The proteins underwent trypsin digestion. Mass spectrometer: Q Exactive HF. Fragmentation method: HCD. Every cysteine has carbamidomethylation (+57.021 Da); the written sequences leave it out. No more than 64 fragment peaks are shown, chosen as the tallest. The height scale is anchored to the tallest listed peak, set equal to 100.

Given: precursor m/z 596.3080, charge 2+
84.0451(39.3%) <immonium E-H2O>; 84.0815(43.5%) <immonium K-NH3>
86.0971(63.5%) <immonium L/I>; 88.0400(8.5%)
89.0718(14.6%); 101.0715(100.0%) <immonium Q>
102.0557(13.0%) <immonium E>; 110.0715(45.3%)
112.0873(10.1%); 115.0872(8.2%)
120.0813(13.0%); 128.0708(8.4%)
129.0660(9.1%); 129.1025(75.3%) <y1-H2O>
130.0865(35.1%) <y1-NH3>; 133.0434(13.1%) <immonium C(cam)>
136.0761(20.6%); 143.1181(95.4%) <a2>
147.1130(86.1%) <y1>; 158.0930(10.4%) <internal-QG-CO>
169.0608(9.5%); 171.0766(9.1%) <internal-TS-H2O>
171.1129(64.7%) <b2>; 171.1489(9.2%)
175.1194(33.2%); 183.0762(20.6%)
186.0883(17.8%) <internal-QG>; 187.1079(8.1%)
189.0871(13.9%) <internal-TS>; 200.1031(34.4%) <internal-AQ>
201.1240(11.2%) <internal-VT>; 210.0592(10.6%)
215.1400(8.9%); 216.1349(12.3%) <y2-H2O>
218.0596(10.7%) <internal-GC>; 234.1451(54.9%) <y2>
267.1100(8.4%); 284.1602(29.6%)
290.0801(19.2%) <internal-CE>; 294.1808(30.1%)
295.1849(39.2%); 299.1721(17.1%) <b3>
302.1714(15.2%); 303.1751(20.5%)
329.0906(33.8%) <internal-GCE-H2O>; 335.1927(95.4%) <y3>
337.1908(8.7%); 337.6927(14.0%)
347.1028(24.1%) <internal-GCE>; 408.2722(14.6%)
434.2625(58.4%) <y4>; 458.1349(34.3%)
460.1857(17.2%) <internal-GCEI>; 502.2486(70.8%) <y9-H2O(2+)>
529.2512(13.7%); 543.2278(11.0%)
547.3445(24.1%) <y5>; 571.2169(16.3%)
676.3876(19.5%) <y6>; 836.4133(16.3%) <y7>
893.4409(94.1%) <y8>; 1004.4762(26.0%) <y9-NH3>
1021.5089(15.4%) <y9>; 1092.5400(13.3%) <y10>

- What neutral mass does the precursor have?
  Result 1190.601 Da; calc: (m/z − 1.00728) × 2.

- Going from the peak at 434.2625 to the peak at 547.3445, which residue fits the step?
  Measured gap 113.0820 versus residue mass 113.0841: a match to leucine or isoleucine (L/I).

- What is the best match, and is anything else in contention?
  {"VAQGCEIVTSK": "confident, 99%"}

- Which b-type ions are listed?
  b2 and b3.

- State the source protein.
  C-CAP/cofactor C-like domain-containing protein (cas-1, Q95YA9, Caenorhabditis elegans), residues 1143 to 1153.

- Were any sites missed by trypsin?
  Missed cleavages: none.